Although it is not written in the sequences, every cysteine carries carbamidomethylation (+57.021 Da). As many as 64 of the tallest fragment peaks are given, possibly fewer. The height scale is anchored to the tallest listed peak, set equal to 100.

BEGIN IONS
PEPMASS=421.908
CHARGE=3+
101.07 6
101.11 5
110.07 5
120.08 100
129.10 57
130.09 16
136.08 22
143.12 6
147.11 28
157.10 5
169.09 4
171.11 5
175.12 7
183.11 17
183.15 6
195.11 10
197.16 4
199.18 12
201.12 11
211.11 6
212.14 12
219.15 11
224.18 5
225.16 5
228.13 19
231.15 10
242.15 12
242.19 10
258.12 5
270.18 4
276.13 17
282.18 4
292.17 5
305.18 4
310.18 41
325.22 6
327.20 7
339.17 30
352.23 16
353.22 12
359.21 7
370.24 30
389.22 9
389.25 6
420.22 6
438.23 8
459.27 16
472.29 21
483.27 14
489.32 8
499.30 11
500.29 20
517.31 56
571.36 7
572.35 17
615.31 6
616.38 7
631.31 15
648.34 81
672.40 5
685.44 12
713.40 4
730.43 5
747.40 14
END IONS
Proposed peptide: KLQFVN[Ammonia-loss]LQYK (moderate)
Assignments: 101.07 -> imm. Q | 101.11 -> a1 | 120.08 -> imm. F | 129.10 -> y1-H2O | 130.09 -> y1-NH3 | 136.08 -> imm. Y | 147.11 -> y1 | 211.11 -> y3-NH3 2+ | 224.18 -> b2-H2O | 225.16 -> b2-NH3 | 242.15 -> int. LQ | 242.19 -> b2 | 276.13 -> int. QF | 292.17 -> y2-H2O | 310.18 -> y2 | 339.17 -> int. N[Ammonia-loss]LQ | 352.23 -> b3-H2O | 353.22 -> b3-NH3 | 370.24 -> b3 | 389.22 -> int. LQF | 420.22 -> y3-H2O | 438.23 -> y3 | 489.32 -> a4 | 499.30 -> b4-H2O | 500.29 -> b4-NH3 | 517.31 -> b4 | 616.38 -> b5 | 631.31 -> y5-NH3 | 648.34 -> y5 | 713.40 -> b6 | 747.40 -> y6

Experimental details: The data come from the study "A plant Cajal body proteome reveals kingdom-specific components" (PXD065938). Taxon: Nicotiana benthamiana. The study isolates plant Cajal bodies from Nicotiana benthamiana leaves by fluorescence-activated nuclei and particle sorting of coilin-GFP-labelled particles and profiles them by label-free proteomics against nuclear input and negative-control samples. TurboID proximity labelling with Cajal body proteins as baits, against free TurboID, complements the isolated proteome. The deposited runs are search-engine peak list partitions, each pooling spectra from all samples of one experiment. Digestion enzyme: trypsin. Fragment peaks have been charge-reduced to 1+ wherever their charge could be determined.